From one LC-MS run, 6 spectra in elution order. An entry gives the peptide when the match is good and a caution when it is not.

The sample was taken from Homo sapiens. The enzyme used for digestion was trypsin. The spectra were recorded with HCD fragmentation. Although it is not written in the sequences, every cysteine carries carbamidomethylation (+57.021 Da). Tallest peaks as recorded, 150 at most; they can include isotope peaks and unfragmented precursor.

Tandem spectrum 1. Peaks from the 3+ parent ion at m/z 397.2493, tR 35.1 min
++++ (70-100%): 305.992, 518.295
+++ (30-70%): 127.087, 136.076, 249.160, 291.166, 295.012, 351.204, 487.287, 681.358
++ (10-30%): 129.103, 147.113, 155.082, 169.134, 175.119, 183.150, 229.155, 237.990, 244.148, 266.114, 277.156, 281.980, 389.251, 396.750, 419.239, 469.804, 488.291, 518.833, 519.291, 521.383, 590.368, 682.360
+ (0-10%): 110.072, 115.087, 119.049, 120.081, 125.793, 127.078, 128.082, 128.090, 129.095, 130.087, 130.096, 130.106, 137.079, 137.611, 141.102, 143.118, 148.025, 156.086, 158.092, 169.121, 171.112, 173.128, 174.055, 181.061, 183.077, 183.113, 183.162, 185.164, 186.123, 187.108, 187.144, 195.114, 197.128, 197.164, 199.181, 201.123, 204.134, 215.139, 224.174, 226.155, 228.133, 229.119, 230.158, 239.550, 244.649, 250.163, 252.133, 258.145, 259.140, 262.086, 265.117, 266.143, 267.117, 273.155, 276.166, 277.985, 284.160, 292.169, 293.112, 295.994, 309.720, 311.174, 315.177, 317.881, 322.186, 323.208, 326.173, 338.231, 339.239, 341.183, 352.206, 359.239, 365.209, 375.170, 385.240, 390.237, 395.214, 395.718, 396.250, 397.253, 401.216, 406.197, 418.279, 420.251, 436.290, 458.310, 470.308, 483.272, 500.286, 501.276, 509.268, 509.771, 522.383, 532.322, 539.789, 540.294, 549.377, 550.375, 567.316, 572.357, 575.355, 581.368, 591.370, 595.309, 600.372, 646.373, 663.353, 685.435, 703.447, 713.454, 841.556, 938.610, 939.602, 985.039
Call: GPPPKLIPVSGK
Confidence in the match: 99%
Annotated peaks:
a2 127.087
a2 iso1 128.090
y1-H2O 129.103
y1-NH3 130.087
y1-H2O iso1 130.106
y1 147.113
b2 155.082
b2 iso1 156.086
y2-H2O 186.123
y2-NH3 187.108
y2 204.134
y5(2+) 244.148
y5(2+) iso1 244.649
b3 252.133
y3-H2O 273.155
internal PVS 284.160
y3 291.166
y3 iso1 292.169
internal PPK 323.208
internal PKL 339.239
internal PVSG 341.183
y4 390.237
internal PPKL 436.290
y9(2+) 469.804
y9(2+) iso1 470.308
y5 487.287
y5 iso1 488.291
internal PPKLI 549.377
internal PPKLI iso1 550.375
b6-H2O 572.357
b6 590.368
b6 iso1 591.370
y6 600.372
b7-H2O 685.435
b7 703.447
y7 713.454
y8 841.556
y9 938.610

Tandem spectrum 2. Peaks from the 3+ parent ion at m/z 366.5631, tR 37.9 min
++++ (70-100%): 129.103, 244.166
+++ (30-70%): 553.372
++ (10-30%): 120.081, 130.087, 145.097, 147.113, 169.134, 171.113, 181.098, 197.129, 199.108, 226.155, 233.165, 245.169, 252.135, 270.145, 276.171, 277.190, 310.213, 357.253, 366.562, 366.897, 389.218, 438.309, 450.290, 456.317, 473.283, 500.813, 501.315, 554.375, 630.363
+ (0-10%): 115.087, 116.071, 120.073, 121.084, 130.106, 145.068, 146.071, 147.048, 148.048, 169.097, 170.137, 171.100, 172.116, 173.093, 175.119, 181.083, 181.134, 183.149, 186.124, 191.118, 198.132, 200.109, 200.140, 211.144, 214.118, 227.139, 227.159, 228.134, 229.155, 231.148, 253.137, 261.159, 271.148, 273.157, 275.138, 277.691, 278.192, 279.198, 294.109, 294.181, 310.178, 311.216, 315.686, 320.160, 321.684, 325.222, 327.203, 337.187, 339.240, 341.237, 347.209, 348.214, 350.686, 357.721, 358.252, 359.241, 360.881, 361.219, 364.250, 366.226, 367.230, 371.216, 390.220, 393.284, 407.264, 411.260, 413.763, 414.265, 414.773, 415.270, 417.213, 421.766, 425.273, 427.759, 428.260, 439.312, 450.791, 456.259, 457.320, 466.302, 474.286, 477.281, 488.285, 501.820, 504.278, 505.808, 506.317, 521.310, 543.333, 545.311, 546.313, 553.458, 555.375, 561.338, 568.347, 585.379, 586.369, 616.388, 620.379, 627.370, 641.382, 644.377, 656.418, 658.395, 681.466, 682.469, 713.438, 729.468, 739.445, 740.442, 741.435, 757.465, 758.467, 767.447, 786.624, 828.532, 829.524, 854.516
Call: PTAFKPVLPK
Confidence in the match: 99%
Annotated peaks:
immonium F 120.081
immonium F iso1 121.084
y1-H2O 129.103
y1-NH3 130.087
y1-H2O iso1 130.106
internal TA-CO 145.097
y1 147.113
internal PV-CO 169.134
internal PV-CO iso1 170.137
a2 171.113
a2 iso1 172.116
internal TA 173.093
b2-H2O 181.098
internal LP-CO 183.149
internal PV 197.129
internal PV iso1 198.132
b2 199.108
b2 iso1 200.109
internal LP 211.144
y2-H2O 226.155
y2-NH3 227.139
y2-H2O iso1 227.159
y2 244.166
y2 iso1 245.169
b3-H2O 252.135
b3-H2O iso1 253.137
b3 270.145
b3 iso1 271.148
b5(2+) 273.157
internal FK 276.171
y5(2+) 277.190
y5(2+) iso1 277.691
y5(2+) iso2 278.192
internal PVL 310.213
internal PVL iso1 311.216
internal TAF 320.160
b6(2+) 321.684
internal KPV 325.222
y3-H2O 339.240
y6(2+) 341.237
internal AFK 347.209
y3 357.253
parent-NH3(3+) 360.881
parent-NH3(3+) iso1 361.219
parent(3+) 366.562
parent(3+) iso1 366.897
parent(3+) iso2 367.230
b7(2+) 371.216
a4 389.218
a4 iso1 390.220
internal PVLP 407.264
y7(2+) 414.773
b4 417.213
b8(2+) 427.759
b8(2+) iso1 428.260
y4-H2O 438.309
y4-H2O iso1 439.312
y8(2+) 450.290
y8(2+) iso1 450.791
y4 456.317
y4 iso1 457.320
y9(2+) 500.813
y9(2+) iso1 501.315
y9(2+) iso2 501.820
b5 545.311
b5 iso1 546.313
y5 553.372
y5 iso1 554.375
y5 iso2 555.375
y6 681.466
y6 iso1 682.469
a7 713.438
b7 741.435
y7 828.532
b8 854.516

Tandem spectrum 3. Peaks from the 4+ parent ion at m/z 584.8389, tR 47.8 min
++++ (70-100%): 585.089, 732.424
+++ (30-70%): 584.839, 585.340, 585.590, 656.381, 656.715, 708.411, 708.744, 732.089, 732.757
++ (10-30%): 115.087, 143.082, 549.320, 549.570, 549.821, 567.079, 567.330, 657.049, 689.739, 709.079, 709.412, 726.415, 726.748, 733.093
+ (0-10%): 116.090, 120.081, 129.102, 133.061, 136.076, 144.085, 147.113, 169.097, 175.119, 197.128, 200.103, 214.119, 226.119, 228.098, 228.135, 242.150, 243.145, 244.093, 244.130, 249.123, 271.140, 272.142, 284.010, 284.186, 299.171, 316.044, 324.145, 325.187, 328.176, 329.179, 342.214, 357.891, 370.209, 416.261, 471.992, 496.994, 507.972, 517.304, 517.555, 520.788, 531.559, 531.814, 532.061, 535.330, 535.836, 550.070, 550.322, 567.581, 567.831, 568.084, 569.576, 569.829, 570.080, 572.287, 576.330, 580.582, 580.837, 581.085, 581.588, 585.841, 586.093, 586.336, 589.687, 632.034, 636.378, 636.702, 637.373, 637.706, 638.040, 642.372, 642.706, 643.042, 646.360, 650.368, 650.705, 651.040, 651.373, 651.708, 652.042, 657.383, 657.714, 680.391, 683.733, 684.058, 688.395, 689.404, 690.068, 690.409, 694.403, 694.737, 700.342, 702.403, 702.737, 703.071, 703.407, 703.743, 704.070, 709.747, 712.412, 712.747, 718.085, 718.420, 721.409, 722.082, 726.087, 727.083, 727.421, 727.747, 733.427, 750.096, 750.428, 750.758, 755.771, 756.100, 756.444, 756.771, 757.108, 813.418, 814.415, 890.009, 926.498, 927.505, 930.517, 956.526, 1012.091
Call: AAAGVGGSLRAQVERLRVELQR
Confidence in the match: 90%
Annotated peaks:
a2 115.087
a2 iso1 116.090
b2 143.082
b2 iso1 144.085
y1 175.119
internal AAG 200.103
b3 214.119
internal AGV 228.135
a4 243.145
b4 271.140
b4 iso1 272.142
internal AQV 299.171
a5 342.214
b5 370.209
y3 416.261
y19(4+) 531.559
y19(4+) iso1 531.814
y19(4+) iso2 532.061
y8(2+) 535.330
y8(2+) iso1 535.836
y20(4+) 549.320
y20(4+) iso1 549.570
y20(4+) iso2 549.821
y20(4+) iso3 550.070
y21(4+) 567.079
y21(4+) iso1 567.330
y21(4+) iso2 567.581
y21(4+) iso3 567.831
parent-NH3(4+) 580.582
parent-NH3(4+) iso1 580.837
parent-NH3(4+) iso2 581.085
parent(4+) 584.839
parent(4+) iso1 585.089
parent(4+) iso2 585.340
parent(4+) iso3 585.590
y16(3+) 637.373
y16(3+) iso1 637.706
y16(3+) iso2 638.040
y17(3+) 656.381
y17(3+) iso1 656.715
y17(3+) iso2 657.049
y17(3+) iso3 657.383
y18(3+) 689.404
y18(3+) iso1 689.739
y18(3+) iso2 690.068
y18(3+) iso3 690.409
y19(3+) 708.411
y19(3+) iso1 708.744
y19(3+) iso2 709.079
y19(3+) iso3 709.412
b21(3+) 721.409
y20(3+) 732.089
y20(3+) iso1 732.424
y20(3+) iso2 732.757
y20(3+) iso3 733.093
y21(3+) 755.771
y21(3+) iso1 756.100

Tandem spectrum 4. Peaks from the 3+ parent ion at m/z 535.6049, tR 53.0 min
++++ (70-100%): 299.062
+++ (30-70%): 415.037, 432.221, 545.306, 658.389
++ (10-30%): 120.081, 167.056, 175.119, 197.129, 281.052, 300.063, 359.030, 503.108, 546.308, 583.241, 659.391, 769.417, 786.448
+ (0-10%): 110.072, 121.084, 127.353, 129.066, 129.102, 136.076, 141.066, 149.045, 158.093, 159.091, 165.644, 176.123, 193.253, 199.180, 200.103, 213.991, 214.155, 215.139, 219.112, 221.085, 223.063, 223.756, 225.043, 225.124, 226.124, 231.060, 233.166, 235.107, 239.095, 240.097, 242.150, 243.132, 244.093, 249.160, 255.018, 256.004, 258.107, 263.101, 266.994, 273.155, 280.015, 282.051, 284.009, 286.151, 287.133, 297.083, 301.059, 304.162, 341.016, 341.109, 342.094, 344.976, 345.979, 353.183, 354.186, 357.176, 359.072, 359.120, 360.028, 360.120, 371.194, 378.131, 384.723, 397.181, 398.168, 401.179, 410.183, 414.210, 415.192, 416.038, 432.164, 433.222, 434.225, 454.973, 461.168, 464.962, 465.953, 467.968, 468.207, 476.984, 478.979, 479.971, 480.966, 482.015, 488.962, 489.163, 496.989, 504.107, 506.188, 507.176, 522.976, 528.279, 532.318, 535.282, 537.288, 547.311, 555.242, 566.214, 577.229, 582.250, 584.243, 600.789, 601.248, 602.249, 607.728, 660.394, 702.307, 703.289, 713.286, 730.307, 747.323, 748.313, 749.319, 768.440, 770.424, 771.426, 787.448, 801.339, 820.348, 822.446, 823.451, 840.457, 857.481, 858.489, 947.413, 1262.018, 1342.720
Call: QLQ(deam)DDFAQLLQER
Confidence in the match: 80%
Close rivals: Q(deam)LQDDFAQLLQER - 15%
Annotated peaks, taking the likeliest candidate:
immonium F 120.081
immonium F iso1 121.084
y1-NH3 158.093
y1 175.119
y1 iso1 176.123
internal AQ 200.103
a2 214.155
internal LQ(deam)-CO 215.139
internal FA 219.112
b2-NH3 225.124
internal DD 231.060
internal DF-CO 235.107
internal QE-H2O 240.097
b2 242.150
internal LQ(deam) 243.132
internal QE 258.107
internal DF 263.101
y4(2+) 273.155
y2-H2O 286.151
y2-NH3 287.133
y2 304.162
b3-H2O 353.183
b3-H2O iso1 354.186
b3 371.194
internal DDF 378.131
y6-H2O(2+) 384.723
y3-H2O 414.210
y3-NH3 415.192
y3 432.221
y3 iso1 433.222
y3 iso2 434.225
b4-H2O 468.207
internal Q(deam)DDF 507.176
y4-NH3 528.279
y4 545.306
y4 iso1 546.308
y4 iso2 547.311
b5-H2O 583.241
b5-H2O iso1 584.243
b5 601.248
b5 iso1 602.249
y5 658.389
y5 iso1 659.391
y5 iso2 660.394
b6-H2O 730.307
b6 748.313
b6 iso1 749.319
y6-H2O 768.440
y6-NH3 769.417
y6-NH3 iso1 770.424
y6-NH3 iso2 771.426
y6 786.448
y6 iso1 787.448
b7-H2O 801.339
y7-NH3 840.457
y7 857.481
y7 iso1 858.489
b8 947.413

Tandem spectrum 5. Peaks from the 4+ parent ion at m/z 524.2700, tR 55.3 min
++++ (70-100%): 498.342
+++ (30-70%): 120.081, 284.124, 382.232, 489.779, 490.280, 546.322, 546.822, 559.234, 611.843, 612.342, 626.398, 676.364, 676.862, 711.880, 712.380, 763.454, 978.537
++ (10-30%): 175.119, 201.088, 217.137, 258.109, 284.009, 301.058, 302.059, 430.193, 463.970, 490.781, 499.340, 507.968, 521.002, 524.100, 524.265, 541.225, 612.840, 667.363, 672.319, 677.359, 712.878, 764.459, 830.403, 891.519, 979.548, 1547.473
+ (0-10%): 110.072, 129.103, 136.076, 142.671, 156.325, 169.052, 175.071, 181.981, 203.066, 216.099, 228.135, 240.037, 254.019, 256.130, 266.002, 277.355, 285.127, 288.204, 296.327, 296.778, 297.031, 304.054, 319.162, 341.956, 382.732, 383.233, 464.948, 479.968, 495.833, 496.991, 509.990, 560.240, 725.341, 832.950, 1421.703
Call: DSVQEIAEMLSQHQPIIR
Confidence in the match: 90%
Annotated peaks:
immonium H 110.072
a2 175.071
y1 175.119
internal AE 201.088
b2 203.066
internal SQ 216.099
internal VQ 228.135
internal QE 258.109
b3-H2O 284.124
b3-H2O iso1 285.127
y2 288.204
y6(2+) 382.232
y6(2+) iso1 382.732
y6(2+) iso2 383.233
b4 430.193
y8(2+) 489.779
y8(2+) iso1 490.280
y8(2+) iso2 490.781
y4 498.342
y4 iso1 499.340
b5-H2O 541.225
y9(2+) 546.322
y9(2+) iso1 546.822
b5 559.234
b5 iso1 560.240
y10(2+) 611.843
y10(2+) iso1 612.342
y10(2+) iso2 612.840
y5 626.398
y11-H2O(2+) 667.363
b6 672.319
y11(2+) 676.364
y11(2+) iso1 676.862
y11(2+) iso2 677.359
y12(2+) 711.880
y12(2+) iso1 712.380
y12(2+) iso2 712.878
b7-H2O 725.341
y6 763.454
y6 iso1 764.459
y14(2+) 832.950
y7 891.519
y8 978.537
y8 iso1 979.548

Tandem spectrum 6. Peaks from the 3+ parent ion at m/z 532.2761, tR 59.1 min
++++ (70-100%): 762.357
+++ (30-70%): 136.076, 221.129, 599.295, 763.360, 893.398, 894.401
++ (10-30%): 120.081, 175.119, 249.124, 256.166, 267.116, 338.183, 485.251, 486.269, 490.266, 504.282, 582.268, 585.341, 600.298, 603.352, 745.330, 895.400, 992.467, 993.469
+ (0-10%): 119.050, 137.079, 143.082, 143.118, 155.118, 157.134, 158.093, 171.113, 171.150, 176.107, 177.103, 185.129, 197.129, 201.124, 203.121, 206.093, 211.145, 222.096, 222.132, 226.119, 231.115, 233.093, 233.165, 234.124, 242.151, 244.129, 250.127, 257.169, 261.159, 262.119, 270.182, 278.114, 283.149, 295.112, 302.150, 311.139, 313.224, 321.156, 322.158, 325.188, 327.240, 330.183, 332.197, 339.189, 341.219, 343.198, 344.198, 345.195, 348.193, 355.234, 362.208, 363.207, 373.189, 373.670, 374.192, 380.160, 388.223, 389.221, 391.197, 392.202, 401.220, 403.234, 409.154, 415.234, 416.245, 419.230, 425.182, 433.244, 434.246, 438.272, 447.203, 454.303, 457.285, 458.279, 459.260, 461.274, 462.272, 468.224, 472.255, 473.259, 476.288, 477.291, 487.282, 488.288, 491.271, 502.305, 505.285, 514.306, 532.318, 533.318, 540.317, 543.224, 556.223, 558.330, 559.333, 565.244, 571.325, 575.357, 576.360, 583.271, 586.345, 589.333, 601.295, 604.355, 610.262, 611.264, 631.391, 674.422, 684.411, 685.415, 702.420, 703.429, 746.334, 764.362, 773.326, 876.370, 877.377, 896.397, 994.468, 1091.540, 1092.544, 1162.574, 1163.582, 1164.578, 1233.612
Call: TFIAAVVMYNFYR
Confidence in the match: 99%
Annotated peaks:
immonium F 120.081
immonium Y 136.076
immonium Y iso1 137.079
internal AA 143.082
internal AV-CO 143.118
internal IA-CO 157.134
y1-NH3 158.093
internal AV 171.113
y1 175.119
internal IA 185.129
a2 221.129
a2 iso1 222.132
b2-H2O 231.115
internal FI-CO 233.165
internal NF-CO 234.124
internal AAV 242.151
b2 249.124
b2 iso1 250.127
internal IAA 256.166
internal IAA iso1 257.169
internal FI 261.159
internal NF 262.119
internal MY-CO 267.116
internal AVV 270.182
internal YN 278.114
internal MY 295.112
internal FY 311.139
y2-NH3 321.156
y2-NH3 iso1 322.158
internal VVM 330.183
internal FIA 332.197
y2 338.183
y2 iso1 339.189
internal AAVV 341.219
b3-H2O 344.198
internal IAAV 355.234
b3 362.208
internal AVVM 401.220
internal FIAA 403.234
internal MYN 409.154
b4-H2O 415.234
internal YNF 425.182
b4 433.244
b4 iso1 434.246
y6(2+) 447.203
y3-NH3 468.224
a5 476.288
a5 iso1 477.291
y3 485.251
b5-H2O 486.269
b5 504.282
b5 iso1 505.285
internal MYNF 556.223
a6 575.357
a6 iso1 576.360
y4-NH3 582.268
y4-NH3 iso1 583.271
b6-H2O 585.341
b6-H2O iso1 586.345
y4 599.295
y4 iso1 600.298
b6 603.352
b6 iso1 604.355
a7 674.422
b7-H2O 684.411
b7-H2O iso1 685.415
b7 702.420
b7 iso1 703.429
y5-NH3 745.330
y5-NH3 iso1 746.334
y5 762.357
y5 iso1 763.360
y5 iso2 764.362
y6-NH3 876.370
y6-NH3 iso1 877.377
y6 893.398
y6 iso1 894.401
y6 iso2 895.400
y6 iso3 896.397
y7 992.467
y7 iso1 993.469
y7 iso2 994.468
y8 1091.540
y8 iso1 1092.544
y9 1162.574
y9 iso1 1163.582
y9 iso2 1164.578
y10 1233.612